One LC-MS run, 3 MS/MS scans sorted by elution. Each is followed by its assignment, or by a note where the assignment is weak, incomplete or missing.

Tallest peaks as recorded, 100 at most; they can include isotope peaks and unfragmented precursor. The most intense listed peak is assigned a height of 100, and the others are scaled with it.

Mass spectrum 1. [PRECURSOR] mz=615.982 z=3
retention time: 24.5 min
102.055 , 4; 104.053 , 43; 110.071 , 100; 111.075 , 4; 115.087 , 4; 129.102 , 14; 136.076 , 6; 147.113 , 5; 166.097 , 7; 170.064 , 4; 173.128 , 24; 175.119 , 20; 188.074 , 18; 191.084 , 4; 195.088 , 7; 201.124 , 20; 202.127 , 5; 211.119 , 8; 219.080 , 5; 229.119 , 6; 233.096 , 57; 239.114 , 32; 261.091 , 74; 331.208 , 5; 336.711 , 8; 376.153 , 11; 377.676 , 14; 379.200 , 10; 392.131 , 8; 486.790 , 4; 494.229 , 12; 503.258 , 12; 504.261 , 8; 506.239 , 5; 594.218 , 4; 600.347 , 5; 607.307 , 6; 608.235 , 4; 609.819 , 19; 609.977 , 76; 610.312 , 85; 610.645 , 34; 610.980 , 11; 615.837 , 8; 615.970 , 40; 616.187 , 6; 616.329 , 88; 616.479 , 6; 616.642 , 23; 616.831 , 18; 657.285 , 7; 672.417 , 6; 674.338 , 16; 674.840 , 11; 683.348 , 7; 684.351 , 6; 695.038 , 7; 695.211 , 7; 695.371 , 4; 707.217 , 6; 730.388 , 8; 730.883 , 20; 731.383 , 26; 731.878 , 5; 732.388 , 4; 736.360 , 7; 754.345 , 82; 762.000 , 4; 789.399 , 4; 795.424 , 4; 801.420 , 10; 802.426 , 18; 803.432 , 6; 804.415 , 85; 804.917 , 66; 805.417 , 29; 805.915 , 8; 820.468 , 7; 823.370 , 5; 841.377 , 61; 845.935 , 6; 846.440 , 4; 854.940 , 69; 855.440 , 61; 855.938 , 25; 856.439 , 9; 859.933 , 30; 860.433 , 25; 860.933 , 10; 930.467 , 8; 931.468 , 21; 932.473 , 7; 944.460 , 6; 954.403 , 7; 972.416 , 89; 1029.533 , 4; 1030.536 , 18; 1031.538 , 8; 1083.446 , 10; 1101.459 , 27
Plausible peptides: unassigned
Some peaks fit a peptide that may have been co-isolated: MEMSPYDMTK, 2+, precursor 616.76. Ions: y1 147.113, b2 261.091, y3 379.200, b3 392.131, y4 494.229, y6 754.345, y7 841.377, y8 972.416, y9 1101.459

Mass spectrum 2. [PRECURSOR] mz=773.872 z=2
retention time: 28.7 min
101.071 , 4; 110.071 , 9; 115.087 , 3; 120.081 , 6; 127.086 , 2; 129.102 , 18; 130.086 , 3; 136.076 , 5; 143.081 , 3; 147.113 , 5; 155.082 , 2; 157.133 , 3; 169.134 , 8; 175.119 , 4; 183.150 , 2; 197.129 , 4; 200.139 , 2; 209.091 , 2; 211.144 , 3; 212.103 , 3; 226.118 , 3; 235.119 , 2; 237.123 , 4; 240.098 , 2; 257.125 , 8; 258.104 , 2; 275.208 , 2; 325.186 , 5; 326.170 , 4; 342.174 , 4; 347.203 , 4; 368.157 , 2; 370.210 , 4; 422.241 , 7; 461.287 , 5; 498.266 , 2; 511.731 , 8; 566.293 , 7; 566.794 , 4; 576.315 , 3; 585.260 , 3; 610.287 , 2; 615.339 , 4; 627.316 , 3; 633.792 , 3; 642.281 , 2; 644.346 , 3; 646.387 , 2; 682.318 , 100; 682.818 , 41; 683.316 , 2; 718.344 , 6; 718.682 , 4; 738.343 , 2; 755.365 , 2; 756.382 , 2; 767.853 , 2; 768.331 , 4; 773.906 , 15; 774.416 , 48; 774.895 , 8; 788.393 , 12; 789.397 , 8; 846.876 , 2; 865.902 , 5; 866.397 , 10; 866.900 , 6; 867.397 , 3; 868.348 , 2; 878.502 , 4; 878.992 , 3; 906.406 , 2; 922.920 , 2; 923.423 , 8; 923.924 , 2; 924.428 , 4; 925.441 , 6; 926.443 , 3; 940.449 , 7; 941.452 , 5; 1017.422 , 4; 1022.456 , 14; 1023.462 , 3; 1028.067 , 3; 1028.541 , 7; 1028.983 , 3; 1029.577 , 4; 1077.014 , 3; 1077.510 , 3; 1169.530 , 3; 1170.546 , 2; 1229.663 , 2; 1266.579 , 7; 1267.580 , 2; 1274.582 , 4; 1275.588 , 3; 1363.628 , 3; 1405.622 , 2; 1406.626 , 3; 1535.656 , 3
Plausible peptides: none found
Some peaks fit a peptide that may have been co-isolated: AANLQEQAGGPPLNPVEMGYEHPDDWKK, 4+, precursor 773.62. Ions: b2 143.081, y1 147.113, b3 257.125, y2 275.208, b4 370.210, y3 461.287, b5 498.266, y4 576.315, b7 755.365, y6 788.393, b10 940.449, y10 1274.582, y11 1405.622

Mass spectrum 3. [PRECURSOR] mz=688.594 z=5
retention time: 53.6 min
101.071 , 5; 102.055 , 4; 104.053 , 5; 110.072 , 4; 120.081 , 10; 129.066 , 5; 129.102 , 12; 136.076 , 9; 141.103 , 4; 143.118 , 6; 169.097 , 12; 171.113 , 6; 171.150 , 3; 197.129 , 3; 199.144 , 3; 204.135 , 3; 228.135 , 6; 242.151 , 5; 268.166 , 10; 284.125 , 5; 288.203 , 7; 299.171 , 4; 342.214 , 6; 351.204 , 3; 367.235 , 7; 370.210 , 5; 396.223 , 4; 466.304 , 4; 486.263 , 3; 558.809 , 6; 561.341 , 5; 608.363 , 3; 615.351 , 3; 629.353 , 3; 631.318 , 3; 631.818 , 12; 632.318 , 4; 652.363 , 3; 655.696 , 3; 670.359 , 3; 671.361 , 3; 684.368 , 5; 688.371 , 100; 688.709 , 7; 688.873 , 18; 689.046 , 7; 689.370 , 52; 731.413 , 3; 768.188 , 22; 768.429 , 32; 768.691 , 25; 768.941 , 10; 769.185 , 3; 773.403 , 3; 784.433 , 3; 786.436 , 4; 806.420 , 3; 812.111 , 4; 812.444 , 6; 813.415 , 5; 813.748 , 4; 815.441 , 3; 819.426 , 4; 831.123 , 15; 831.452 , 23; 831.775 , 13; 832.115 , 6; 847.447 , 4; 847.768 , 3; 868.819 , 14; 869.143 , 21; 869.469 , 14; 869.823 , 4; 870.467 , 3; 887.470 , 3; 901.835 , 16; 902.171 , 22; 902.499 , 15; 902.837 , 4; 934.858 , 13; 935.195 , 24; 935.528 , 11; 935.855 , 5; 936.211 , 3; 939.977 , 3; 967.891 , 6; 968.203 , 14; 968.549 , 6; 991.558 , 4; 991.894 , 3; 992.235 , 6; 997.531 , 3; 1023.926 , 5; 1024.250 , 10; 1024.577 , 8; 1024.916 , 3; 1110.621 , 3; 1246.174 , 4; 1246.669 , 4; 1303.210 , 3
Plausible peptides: {"AGLGAPAVVVIGDVVKERESLNWFEKLPLFGK": "good, 90%"}
Mods: none; Calculated mass: 3437.9075 Da; Matched intensity: 35%; Backbone bonds with an ion: 15 of 31; Taxon: Akkermansia muciniphila; Order taken from the database: A1-G2, D13-V14, V15-L27, P28-L29, G31-K32
Peaks accounted for:
m/z 101.071: a2
m/z 102.055: imm(E)
m/z 120.081: imm(F)
m/z 129.066: b2
m/z 129.102: y1-H2O
m/z 204.135: y2
m/z 228.135: int(GLG)
m/z 242.151: b3
m/z 268.166: int(PAV)
m/z 299.171: b4
m/z 342.214: a5
m/z 351.204: y3
m/z 367.235: int(PAVV)
m/z 370.210: b5
m/z 466.304: int(PAVVV)
m/z 561.341: y5
m/z 812.111: y20^3
m/z 812.444: y20^3 M+1
m/z 831.123: y21^3
m/z 831.452: y21^3 M+1
m/z 868.819: y22^3
m/z 901.835: y23^3
m/z 902.171: y23^3 M+1
m/z 902.499: y23^3 M+2
m/z 902.837: y23^3 M+3
m/z 934.858: y24^3
m/z 935.195: y24^3 M+1
m/z 935.528: y24^3 M+2
m/z 935.855: y24^3 M+3
m/z 967.891: y25^3
m/z 991.558: y26^3
m/z 991.894: y26^3 M+1
m/z 992.235: y26^3 M+2
m/z 1023.926: y27^3
m/z 1110.621: y18^2
m/z 1246.174: y21^2
m/z 1246.669: y21^2 M+1

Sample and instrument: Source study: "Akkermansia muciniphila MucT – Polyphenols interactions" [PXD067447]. Biological source: Akkermansia muciniphila ATCC BAA-835. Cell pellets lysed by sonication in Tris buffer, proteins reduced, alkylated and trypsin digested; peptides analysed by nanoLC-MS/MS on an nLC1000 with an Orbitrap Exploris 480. Conditions of this sample: strain: MucT (ATCC BAA-835); material: cells; medium: basal medium; treatment: vehicle control; time: 12 h. Proteins were digested with trypsin. Spectra were acquired by HCD fragmentation; the instrument was Orbitrap Exploris 480.